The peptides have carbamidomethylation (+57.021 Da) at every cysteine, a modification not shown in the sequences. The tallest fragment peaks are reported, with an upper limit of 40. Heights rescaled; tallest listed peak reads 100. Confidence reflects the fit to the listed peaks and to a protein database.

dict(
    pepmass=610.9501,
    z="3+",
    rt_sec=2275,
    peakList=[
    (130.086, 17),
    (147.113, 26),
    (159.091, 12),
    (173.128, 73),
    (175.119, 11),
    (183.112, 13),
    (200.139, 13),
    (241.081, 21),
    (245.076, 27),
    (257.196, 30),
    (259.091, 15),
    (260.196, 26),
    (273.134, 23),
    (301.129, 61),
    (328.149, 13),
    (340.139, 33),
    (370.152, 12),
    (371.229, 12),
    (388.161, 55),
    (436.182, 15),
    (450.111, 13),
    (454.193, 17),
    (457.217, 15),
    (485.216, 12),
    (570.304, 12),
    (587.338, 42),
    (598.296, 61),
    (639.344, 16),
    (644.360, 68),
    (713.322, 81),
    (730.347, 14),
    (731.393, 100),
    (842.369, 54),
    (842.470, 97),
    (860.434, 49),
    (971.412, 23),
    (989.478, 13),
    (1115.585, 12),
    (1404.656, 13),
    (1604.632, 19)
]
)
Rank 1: HYSPIDEEESGPTEIK [near certain]
Molecular formula: C79H119N19O31 | Error: -1.9 ppm | Bonds covered: 12 of 15 | Protein: Proliferation-associated protein 2G4, 38kDa (M24 family) (A0A3Q0KPU0) | Residues: 88-103 | Precursor neutral mass: 1829.828 Da | Order not shown by the fragments: H1-Y2, P12-E14
Peak assignments:
- 130.09: y(1)-NH3
- 147.11: y(1)
- 241.08: int. EE-H2O
- 245.08: int. DE
- 259.09: int. EE
- 260.20: y(2)
- 273.13: a(2)
- 301.13: b(2)
- 328.15: int. PTE
- 370.15: b(3)-H2O
- 371.23: y(3)-H2O
- 388.16: b(3)
- 457.22: a(4)
- 485.22: b(4)
- 570.30: a(5)
- 587.34: y(5)
- 598.30: b(5)
- 644.36: y(6)
- 713.32: b(6)
- 731.39: y(7)
- 842.37: b(7)
- 860.43: y(8)
- 971.41: b(8)
- 989.48: y(9)

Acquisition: Taxonomy: Schistosoma mansoni. The sample: material: esophageal fragment of adult worm; time: adult, 45 days after mouse infection. Enzyme used for proteolysis: trypsin. Acquisition instrument: Q Exactive HF.